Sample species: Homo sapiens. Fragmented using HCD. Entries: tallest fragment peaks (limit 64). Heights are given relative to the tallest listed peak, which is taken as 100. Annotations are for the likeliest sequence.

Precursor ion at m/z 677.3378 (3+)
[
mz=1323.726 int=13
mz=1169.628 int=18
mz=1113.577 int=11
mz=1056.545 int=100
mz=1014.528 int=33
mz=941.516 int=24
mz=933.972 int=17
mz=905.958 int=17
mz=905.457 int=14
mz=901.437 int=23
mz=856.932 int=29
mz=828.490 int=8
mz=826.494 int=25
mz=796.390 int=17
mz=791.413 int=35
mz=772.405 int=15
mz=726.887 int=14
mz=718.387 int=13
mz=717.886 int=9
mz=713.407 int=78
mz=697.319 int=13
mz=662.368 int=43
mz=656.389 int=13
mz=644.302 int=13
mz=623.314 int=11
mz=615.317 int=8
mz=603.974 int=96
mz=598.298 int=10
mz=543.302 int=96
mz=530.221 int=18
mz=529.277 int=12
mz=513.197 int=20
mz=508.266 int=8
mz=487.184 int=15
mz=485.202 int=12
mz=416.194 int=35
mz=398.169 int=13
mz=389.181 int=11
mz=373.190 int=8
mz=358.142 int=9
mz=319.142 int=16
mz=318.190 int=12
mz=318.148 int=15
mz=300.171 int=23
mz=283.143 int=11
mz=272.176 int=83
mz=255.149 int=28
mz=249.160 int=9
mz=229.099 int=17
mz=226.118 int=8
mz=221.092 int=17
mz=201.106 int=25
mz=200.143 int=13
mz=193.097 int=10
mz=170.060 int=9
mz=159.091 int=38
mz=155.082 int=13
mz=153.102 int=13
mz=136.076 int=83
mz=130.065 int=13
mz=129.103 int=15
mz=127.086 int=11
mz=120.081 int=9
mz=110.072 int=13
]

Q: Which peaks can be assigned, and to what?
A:
- 603.97: y15+++
- 136.08: imm Y
- 662.37: y11++
- 416.19: y3
- 791.41: y13++
- 1014.53: y8
- 856.93: y14++
- 901.44: y7
- 933.97: y16++
- 905.96: y15++ isotope
- 221.09: b2
- 319.14: y2
- 772.41: y6
- 487.18: internal-PMEE
- 318.15: b3
- 726.89: y12++
- 905.46: y15++
- 1323.73: y11
- 644.30: y5
- 718.39: y12-NH3++
- 697.32: internal-PMEEPL
- 110.07: imm H
- 529.28: y4
- 1113.58: y9
- 193.10: a2
- 358.14: internal-PME
- 717.89: y12-H2O++

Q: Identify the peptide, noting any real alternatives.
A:
1. YGPMEEPLVIEKDLPHY: high, 99%